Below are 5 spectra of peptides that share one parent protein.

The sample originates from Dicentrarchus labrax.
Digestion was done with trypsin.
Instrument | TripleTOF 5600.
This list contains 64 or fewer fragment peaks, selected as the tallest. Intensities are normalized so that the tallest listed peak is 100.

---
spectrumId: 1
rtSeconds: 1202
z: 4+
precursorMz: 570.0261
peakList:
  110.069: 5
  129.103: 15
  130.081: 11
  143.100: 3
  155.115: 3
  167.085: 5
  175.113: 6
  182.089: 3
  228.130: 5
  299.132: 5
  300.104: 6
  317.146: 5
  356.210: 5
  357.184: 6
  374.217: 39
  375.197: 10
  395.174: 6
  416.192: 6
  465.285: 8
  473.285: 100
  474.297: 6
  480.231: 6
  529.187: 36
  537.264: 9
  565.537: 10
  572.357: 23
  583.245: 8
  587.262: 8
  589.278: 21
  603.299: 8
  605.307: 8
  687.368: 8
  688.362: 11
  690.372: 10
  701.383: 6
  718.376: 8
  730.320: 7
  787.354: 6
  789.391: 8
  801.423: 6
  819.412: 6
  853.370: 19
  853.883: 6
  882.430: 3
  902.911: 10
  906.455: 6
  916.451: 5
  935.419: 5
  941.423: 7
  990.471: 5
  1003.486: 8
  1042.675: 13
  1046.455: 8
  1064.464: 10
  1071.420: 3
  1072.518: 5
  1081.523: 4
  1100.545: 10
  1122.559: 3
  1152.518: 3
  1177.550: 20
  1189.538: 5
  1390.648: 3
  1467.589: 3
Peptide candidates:
1. THLHNWTC(pam)LPDSNDVVQAR | 98%
Ions assigned:
immonium H 110.069
y3-NH3 357.184
y3 374.217
y4 473.285
int PDSND 529.187
y5 572.357
b9(2+) 589.278
b5 603.299
y6 687.368
b12-NH3(2+) 730.320
b13-NH3(2+) 787.354
b6 789.391
y7 801.423
b14(2+) 853.370
b15(2+) 902.911
y9 1003.486
b8-H2O 1046.455
b8 1064.464
y10 1100.545
b9 1177.550

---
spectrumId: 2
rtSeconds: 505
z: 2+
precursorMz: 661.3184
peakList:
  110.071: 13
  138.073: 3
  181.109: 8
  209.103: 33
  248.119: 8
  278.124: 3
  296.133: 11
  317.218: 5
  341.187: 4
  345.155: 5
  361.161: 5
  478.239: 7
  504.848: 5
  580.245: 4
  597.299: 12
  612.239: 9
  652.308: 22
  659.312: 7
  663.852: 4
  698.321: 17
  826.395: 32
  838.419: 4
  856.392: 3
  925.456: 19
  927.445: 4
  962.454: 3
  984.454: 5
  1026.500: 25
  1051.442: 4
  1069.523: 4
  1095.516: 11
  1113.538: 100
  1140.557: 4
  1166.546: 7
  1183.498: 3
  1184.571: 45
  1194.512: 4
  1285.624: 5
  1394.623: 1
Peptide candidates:
1. HASTVQTMAGYR | 99%
Ions assigned:
immonium H 110.071
a2 181.109
b2 209.103
b3-H2O 278.124
b3 296.133
b5-H2O 478.239
y5-NH3 580.245
prec-H2O(2+) 652.308
y6 698.321
y7 826.395
b8 856.392
y8 925.456
b9 927.445
b10 984.454
y9 1026.500
y10-H2O 1095.516
y10 1113.538
y11-H2O 1166.546
y11 1184.571

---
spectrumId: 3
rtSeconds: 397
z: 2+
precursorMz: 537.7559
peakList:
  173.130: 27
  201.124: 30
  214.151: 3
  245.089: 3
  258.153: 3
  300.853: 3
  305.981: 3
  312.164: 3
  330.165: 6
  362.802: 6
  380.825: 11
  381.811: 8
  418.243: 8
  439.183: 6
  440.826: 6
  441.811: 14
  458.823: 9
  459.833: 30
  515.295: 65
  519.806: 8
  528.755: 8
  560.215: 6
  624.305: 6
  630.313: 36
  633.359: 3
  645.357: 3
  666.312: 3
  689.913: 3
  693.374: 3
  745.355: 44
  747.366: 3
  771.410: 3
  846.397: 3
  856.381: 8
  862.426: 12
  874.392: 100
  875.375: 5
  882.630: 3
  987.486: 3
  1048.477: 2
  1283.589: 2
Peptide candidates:
1. SLEDDPATAR | 99%
Ions assigned:
a2 173.130
b2 201.124
y5(2+) 258.153
b3 330.165
y4 418.243
y5 515.295
prec-H2O(2+) 528.755
b5 560.215
y6 630.313
y7 745.355
y8-H2O 856.381
y8 874.392
y9 987.486

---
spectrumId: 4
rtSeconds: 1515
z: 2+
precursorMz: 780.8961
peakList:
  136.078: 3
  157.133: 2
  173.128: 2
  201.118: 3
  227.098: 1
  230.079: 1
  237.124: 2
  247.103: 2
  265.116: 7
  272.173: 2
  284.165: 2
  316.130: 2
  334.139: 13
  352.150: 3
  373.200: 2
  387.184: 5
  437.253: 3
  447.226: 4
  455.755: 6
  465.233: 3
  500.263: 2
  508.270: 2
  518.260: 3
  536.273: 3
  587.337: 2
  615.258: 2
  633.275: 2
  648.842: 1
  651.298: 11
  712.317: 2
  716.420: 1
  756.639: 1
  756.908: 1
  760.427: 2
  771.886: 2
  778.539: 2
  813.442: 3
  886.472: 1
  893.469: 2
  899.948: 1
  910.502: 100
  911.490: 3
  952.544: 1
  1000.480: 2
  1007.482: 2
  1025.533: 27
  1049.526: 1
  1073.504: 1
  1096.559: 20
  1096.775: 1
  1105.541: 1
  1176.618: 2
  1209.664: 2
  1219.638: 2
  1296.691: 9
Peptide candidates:
1. YTSLADPPEVELAR | 99%
Ions assigned:
immonium Y 136.078
a2 237.124
b2-H2O 247.103
b2 265.116
b3-H2O 334.139
b3 352.150
int SLAD 387.184
b4-H2O 447.226
y8(2+) 455.755
b4 465.233
b5-H2O 518.260
b5 536.273
b6-H2O 633.275
y12(2+) 648.842
b6 651.298
prec-H2O(2+) 771.886
y7 813.442
y8-NH3 893.469
y8 910.502
y9 1025.533
b10 1073.504
y10 1096.559
y11 1209.664
y12 1296.691

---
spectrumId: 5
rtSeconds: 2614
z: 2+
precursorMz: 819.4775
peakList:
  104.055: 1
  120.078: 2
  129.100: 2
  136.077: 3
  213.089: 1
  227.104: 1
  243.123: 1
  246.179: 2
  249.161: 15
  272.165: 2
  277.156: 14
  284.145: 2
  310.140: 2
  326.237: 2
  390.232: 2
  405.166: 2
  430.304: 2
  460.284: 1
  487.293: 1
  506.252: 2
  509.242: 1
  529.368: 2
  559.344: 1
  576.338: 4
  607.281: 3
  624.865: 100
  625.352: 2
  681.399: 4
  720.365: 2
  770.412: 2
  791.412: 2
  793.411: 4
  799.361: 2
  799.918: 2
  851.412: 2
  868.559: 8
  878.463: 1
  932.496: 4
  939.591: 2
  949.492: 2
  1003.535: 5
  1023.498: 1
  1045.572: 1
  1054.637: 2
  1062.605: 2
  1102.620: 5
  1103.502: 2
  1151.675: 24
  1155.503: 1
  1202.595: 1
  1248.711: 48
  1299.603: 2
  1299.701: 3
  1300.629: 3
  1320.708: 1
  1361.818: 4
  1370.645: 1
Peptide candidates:
1. YLLPPDAPELVLAVK | 99%
Ions assigned:
immonium Y 136.077
int PD 213.089
int PE 227.104
y2 246.179
a2 249.161
b2 277.156
int PPD 310.140
b3 390.232
y4 430.304
b4 487.293
y5 529.368
y11(2+) 576.338
y12(2+) 624.865
y13(2+) 681.399
b7 770.412
y8 868.559
y9 939.591
y11 1151.675
y12 1248.711
y13 1361.818

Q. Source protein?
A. Nebulin (NEB, A0A8C4F3W3).